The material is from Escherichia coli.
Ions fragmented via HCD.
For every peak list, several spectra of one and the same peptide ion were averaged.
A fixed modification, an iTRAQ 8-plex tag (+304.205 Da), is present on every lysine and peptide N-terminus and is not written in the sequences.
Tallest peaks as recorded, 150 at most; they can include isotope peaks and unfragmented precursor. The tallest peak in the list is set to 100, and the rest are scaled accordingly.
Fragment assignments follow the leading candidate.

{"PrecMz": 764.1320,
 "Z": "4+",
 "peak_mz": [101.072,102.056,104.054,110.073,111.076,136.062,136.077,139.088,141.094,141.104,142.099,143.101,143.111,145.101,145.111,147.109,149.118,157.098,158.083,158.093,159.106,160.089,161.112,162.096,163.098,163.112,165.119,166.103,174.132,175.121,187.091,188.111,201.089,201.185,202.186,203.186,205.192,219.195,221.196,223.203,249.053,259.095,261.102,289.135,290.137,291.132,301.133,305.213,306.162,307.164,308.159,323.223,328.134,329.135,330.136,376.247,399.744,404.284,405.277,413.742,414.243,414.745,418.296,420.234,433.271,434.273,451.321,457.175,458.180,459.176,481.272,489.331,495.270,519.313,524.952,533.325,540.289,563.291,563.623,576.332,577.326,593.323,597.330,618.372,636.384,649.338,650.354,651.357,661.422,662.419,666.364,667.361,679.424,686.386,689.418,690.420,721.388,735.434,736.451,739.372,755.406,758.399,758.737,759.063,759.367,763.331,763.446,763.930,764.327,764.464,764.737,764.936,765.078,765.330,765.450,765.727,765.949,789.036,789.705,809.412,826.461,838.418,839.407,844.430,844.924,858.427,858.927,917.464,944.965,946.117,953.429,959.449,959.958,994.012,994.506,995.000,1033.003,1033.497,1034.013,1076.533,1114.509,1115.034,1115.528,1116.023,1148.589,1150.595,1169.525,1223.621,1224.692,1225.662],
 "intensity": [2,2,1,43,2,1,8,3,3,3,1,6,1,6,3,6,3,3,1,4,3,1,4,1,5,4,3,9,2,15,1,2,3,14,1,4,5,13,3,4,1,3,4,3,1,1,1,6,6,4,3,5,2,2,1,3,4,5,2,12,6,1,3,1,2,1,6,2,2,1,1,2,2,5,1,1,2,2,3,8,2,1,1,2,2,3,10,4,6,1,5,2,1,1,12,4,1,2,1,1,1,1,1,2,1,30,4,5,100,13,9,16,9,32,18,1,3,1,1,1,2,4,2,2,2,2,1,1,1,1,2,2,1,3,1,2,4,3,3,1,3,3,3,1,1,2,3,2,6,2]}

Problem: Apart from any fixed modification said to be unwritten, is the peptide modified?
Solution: No modification to report.

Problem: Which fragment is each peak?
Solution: 175.121 y1+; 666.364 y5+; 838.418 y7+; 953.429 y8+; 1169.525 y10+; 858.427 y12++; 959.449 y14++; 1033.003 y15++; 1114.509 y16++; 789.036 y17+++; 404.284 b1+; 519.313 b2+; 576.332 b3+; 689.418 b4+; 826.461 b5+; 413.742 b5++; 495.270 b6++; 1223.621 b8+; 739.372 b14+++; 758.399 b15+++; 839.407 b17+++; 158.093 y1-NH3+; 420.234 y3-NH3+; 649.338 y5-NH3+; 661.422 a4+; 101.072 immonium Q; 102.056 immonium E; 110.073 immonium H; 136.077 immonium Y; 305.213 whole tag; 111.076 immonium H 13C; 414.243 b5++ 13C; 414.745 b5++ 13C2; 577.326 b3+ 13C; 662.419 a4+ 13C; 667.361 y5+ 13C; 690.420 b4+ 13C; 758.737 b15+++ 13C; 759.063 b15+++ 13C2; 858.927 y12++ 13C; 959.958 y14++ 13C; 1033.497 y15++ 13C; 1034.013 y15++ 13C2

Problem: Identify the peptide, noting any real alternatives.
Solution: VDGLHYFSDNKSEDGDQTYVR 0.99

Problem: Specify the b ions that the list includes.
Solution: b1, b2, b3, b4, b5, b6, b8, b14, b15 and b17.

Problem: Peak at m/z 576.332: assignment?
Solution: The ion b3+ accounts for m/z 576.332: the first 3 residues (VDG), charge 1+.

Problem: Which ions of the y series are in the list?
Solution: y1, y5, y7, y8, y10, y12, y14, y15, y16 and y17.